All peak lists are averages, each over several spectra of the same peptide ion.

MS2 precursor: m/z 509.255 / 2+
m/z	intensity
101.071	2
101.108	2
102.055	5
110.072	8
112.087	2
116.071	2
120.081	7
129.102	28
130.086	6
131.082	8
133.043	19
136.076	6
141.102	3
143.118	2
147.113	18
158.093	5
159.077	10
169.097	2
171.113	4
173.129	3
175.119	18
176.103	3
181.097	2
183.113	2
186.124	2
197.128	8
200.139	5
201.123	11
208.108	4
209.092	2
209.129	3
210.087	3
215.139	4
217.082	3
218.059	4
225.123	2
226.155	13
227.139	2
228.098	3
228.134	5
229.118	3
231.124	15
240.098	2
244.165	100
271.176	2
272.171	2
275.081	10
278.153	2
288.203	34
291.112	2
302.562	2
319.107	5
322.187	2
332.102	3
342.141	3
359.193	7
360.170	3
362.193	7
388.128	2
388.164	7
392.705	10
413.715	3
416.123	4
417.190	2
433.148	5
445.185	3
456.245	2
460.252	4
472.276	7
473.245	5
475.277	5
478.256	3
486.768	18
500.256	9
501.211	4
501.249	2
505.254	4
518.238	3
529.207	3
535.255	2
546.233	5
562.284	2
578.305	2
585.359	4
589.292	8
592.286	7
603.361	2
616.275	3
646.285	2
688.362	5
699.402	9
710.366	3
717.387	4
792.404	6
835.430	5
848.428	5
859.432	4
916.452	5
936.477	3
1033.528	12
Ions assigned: [(101.108, "immonium K"), (129.102, "y1-H2O"), (130.086, "y1-NH3"), (131.082, "a2"), (133.043, "immonium C(cam)"), (147.113, "y1"), (159.077, "b2"), (226.155, "y2-H2O"), (227.139, "y2-NH3"), (244.165, "y2"), (291.112, "a3"), (319.107, "b3"), (332.102, "internal GC[+57.0215]N"), (359.193, "y3"), (388.164, "internal C[+57.0215]NI"), (416.123, "b4-NH3"), (433.148, "b4"), (445.185, "internal GC[+57.0215]NI"), (456.245, "internal NILD"), (472.276, "y4"), (501.249, "internal C[+57.0215]NIL"), (518.238, "a5"), (529.207, "b5-NH3"), (546.233, "b5"), (585.359, "y5"), (699.402, "y6"), (859.432, "y7"), (916.452, "y8")]
ID: TGC[+57.0215]NILDPK [confident]
Modifications: carbamidomethylation on C3 | Molecular formula: C42H72N12O15S | Monoisotopic mass: 1016.4961 Da | Bond coverage: 8 of 8 | Order taken from the database: none

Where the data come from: This sample is of Escherichia coli origin. The method of fragmentation was HCD.